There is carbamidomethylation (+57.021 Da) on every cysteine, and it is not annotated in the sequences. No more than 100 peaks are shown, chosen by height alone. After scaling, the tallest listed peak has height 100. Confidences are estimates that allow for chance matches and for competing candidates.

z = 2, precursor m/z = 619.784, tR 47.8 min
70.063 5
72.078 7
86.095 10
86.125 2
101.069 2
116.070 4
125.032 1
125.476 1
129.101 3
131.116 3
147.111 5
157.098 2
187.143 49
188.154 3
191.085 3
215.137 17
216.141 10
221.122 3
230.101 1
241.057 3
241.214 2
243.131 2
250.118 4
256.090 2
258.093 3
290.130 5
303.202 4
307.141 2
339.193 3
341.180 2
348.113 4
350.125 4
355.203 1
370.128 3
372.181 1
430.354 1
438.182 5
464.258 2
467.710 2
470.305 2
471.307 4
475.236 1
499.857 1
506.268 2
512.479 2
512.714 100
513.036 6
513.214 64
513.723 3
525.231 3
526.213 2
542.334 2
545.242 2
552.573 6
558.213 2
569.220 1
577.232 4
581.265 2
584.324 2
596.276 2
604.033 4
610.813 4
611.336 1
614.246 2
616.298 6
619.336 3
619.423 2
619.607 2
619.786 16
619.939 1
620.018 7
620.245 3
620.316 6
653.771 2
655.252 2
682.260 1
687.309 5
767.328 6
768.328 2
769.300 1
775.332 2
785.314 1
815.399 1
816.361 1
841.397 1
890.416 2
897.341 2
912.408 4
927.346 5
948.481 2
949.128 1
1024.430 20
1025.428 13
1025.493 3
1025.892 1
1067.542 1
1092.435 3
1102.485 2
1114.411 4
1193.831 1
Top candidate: TIPCLSEMCK
Confidence: 95%
Competing matches: n/a
Modifications: only the fixed ones | Theoretical neutral mass: 1237.5505 Da | Explained intensity: 56% | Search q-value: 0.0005 | Protein match: Aspartic proteinase nepenthesin-1 (L484_019203, W9QQY3)
What each peak is:
70.063 → immonium P
86.095 → immonium L/I
129.101 → y1-H2O
147.111 → y1
187.143 → a2
215.137 → b2
307.141 → y2
438.182 → y3
512.714 → y8^2+
513.214 → y8^2+ M+1
767.328 → y6
768.328 → y6 M+1
1024.430 → y8
1025.428 → y8 M+1
1092.435 → b9

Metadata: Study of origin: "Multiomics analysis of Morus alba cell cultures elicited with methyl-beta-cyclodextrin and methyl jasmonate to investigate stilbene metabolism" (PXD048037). Sample species: Morus alba. Sample conditions: material: suspension culture cells; extract: total protein, phenol extraction, tryptic digest; treatment: control (unelicited); time: 72 h. Peptides were produced with trypsin as the protease. Fragmentation by CID; spectra measured on 6550 iFunnel Q-TOF LC/MS.